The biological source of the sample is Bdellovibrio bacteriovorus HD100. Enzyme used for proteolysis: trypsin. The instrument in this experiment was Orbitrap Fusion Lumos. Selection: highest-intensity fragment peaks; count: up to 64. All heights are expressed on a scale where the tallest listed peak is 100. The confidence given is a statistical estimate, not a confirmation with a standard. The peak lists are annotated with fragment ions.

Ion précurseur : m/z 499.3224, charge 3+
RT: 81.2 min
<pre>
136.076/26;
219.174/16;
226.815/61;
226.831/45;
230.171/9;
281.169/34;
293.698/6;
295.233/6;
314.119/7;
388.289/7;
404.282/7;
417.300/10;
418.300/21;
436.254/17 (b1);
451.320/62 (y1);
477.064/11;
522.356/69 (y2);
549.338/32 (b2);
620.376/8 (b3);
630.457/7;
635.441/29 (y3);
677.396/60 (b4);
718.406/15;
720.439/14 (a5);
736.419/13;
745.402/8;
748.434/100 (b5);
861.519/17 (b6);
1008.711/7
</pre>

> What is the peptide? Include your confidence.
[+304.2071]-MLAGAILAK[+304.2071]
Confidence: very strong

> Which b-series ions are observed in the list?
b1, b2, b3, b4, b5 and b6.

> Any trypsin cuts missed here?
No, none.

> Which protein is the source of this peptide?
Uncharacterized protein (Bd3016, Q6MIX9), residues 312 to 320.